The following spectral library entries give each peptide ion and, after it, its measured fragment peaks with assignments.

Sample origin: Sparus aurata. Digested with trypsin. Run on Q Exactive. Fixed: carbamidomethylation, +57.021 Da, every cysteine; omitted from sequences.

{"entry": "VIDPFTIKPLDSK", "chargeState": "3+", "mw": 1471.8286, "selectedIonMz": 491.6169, "productMz": [101.829, 110.072, 120.081, 129.102, 130.086, 136.076, 147.113, 157.061, 175.119, 176.107, 185.165, 187.108, 187.144, 194.138, 209.791, 215.139, 217.133, 219.099, 234.145, 241.197, 245.127, 282.181, 283.040, 290.514, 331.923, 339.141, 357.844, 380.134, 443.191, 455.556, 480.259, 501.243, 541.300, 559.309, 564.327, 573.331, 600.485, 614.324, 616.380, 620.506, 648.308, 687.400, 715.371, 761.394, 786.232, 806.552, 817.050, 828.416, 895.669, 901.534, 1001.571], "i": [14, 52, 100, 88, 26, 93, 21, 15, 43, 19, 75, 21, 66, 14, 13, 17, 34, 13, 93, 14, 25, 14, 23, 15, 17, 22, 17, 16, 16, 16, 16, 34, 22, 89, 18, 19, 16, 43, 28, 16, 18, 33, 28, 24, 19, 16, 16, 25, 18, 48, 17], "ion": ["", "", "imm F", "y1-H2O", "y1-NH3", "", "y1", "", "", "", "a2", "", "", "", "", "", "", "", "y2", "", "", "", "", "", "", "", "", "", "", "", "", "", "y5-H2O", "y5", "y10-H2O^2", "y10^2", "", "", "", "", "", "y6", "", "", "", "", "", "", "", "y8", ""]}
Assignment confidence: high

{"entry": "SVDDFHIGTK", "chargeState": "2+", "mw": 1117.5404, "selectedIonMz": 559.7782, "productMz": [81.340, 84.045, 84.081, 85.805, 86.097, 87.056, 89.979, 92.491, 94.933, 96.388, 102.067, 110.072, 114.092, 115.297, 129.102, 130.086, 136.076, 144.403, 147.113, 159.113, 185.165, 187.107, 193.160, 199.108, 213.159, 223.155, 230.150, 242.149, 246.090, 248.158, 251.150, 251.175, 301.847, 305.181, 327.202, 328.936, 383.196, 418.266, 515.188, 555.324, 628.273, 662.293, 717.520, 786.201, 834.437, 932.445], "i": [4, 4, 12, 3, 38, 5, 3, 5, 3, 3, 3, 17, 6, 3, 15, 5, 5, 4, 10, 100, 14, 14, 4, 5, 8, 5, 5, 12, 4, 4, 9, 4, 4, 6, 7, 4, 4, 6, 14, 6, 5, 24, 4, 6, 4, 7], "ion": ["", "", "imm K-NH3", "", "imm L/I", "", "", "", "", "", "", "imm H", "", "", "y1-H2O", "y1-NH3", "", "", "y1", "a2", "", "b2", "", "", "", "HI-CO internal", "y2-H2O", "", "", "y2", "HI internal", "", "", "y3", "", "", "", "y4", "DDFH internal", "y5", "", "", "", "", "", "y8"]}
Assignment confidence: high